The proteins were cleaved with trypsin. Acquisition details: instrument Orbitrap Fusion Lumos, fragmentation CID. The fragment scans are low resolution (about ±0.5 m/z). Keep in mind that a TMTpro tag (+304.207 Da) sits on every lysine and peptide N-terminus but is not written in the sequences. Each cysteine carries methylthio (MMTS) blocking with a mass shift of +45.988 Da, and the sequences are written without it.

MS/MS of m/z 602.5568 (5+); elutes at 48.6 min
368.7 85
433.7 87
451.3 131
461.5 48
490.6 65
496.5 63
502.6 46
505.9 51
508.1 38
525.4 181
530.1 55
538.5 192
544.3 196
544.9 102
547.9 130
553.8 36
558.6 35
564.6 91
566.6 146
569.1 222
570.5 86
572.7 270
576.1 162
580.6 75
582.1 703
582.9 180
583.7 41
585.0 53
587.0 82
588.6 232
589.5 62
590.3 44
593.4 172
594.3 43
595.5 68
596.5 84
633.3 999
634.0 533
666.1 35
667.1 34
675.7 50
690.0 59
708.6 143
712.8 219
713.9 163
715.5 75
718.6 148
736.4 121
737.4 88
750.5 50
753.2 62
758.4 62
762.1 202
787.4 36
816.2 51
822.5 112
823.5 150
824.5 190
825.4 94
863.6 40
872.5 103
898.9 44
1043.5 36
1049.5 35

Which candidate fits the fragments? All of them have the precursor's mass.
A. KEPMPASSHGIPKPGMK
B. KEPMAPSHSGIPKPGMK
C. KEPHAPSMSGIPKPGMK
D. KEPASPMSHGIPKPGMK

B

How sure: 99%
Peak annotations: 433.7 -> b2++ | 451.3 -> y1 | 525.4 -> b9+++ | 547.9 -> b4++ | 582.1 -> b11+++ or y2 | 633.3 -> y6++ or y13-H2O+++ | 718.6 -> y8++ | 736.4 -> y4 | 762.1 -> y9++ | 787.4 -> b9++ | 816.2 -> b10++ | 872.5 -> b11++